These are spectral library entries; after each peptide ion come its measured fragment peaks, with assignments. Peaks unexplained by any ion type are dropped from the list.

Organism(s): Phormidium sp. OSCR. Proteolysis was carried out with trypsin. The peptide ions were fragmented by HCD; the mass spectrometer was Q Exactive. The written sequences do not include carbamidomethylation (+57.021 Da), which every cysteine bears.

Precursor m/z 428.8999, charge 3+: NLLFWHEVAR
102.055	52	immonium E
110.071	289	immonium H
120.081	530	immonium F
158.092	134	y1-NH3+
159.091	446	immonium W
175.119	693	y1+
200.139	999	a2+
228.134	135	b2+
246.156	125	y2+
306.165	444	y5++
345.223	268	y3+
390.693	172	y6-NH3++
399.205	213	y6++
472.740	208	y7++
474.266	490	y4+
529.281	108	y8++
611.324	630	y5+
797.409	338	y6+
944.470	49	y7+
Assignment confidence: 0.99

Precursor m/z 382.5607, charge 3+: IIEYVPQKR
84.045	79	immonium E-H2O
84.081	92	immonium K-NH3
86.097	999	immonium L/I
102.055	59	immonium E
136.076	110	immonium Y
158.092	31	y1-NH3+
175.119	190	y1+
197.128	13	VP internal
199.180	175	a2+
215.138	80	IE-CO internal
226.118	32	PQ internal
227.175	38	b2+
235.144	65	YV-CO internal
243.133	94	IE internal
263.138	14	YV internal
264.665	80	y4++
265.118	119	EY-CO internal
275.101	26	EY-H2O internal
293.114	93	EY internal
395.732	10	y6++
406.196	32	IEY internal
431.270	15	y3+
451.250	48	y7-H2O++
511.295	10	y4-NH3+
528.325	431	y4+
627.395	80	y5+
790.454	74	y6+
919.488	18	y7+
Assignment confidence: 0.99

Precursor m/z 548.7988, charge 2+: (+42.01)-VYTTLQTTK
84.045	55	immonium Q-NH3
84.081	39	immonium K-NH3
86.097	867	immonium L/I
101.071	37	immonium Q
114.092	272	a1+
129.102	58	y1-H2O+
130.086	29	y1-NH3+
136.076	999	immonium Y
142.086	81	b1+
147.113	54	y1+
187.144	12	TL-CO internal
197.128	14	TL-H2O internal
215.138	14	TL internal
237.123	142	YT-CO internal
242.150	28	LQ internal
247.107	52	YT-H2O internal
248.160	35	y2+
265.118	71	YT internal
305.150	69	b2+
349.208	93	y3+
388.188	45	b3-H2O+
459.256	29	y4-H2O+
460.243	71	y4-NH3+
469.252	34	y8-H2O++
477.267	68	y4+
489.232	42	b4-H2O+
590.350	121	y5+
673.386	21	y6-H2O+
691.398	223	y6+
774.432	11	y7-H2O+
792.447	189	y7+
955.508	40	y8+
Assignment confidence: 0.99